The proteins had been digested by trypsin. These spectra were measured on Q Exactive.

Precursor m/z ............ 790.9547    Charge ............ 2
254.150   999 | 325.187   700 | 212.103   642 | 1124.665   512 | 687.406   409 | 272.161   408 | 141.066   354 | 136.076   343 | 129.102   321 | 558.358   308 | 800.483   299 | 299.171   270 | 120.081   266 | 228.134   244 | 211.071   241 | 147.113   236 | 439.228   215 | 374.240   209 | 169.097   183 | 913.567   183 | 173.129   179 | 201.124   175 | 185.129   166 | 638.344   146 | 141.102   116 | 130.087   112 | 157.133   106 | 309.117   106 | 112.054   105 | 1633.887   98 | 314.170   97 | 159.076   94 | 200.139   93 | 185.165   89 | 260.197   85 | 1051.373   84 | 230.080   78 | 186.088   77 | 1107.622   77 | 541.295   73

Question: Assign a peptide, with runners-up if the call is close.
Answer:
1) ASLANPNIIEALNLK 0.99

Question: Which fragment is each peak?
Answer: b3-H2O 254.150, b4-H2O 325.187, internal NP 212.103, y10 1124.665, y6 687.406, b3 272.161, b2-H2O 141.066, y1-H2O 129.102, y5 558.358, y7 800.483, internal LAN 299.171, internal NI 228.134, y1 147.113, b5-H2O 439.228, y3 374.240, y8 913.567, internal SL-CO 173.129, internal SL 201.124, internal LA 185.129, y1-NH3 130.087, internal LA-CO 157.133, internal IEA 314.170, b2 159.076, internal NI-CO 200.139, y2 260.197, internal AN 186.088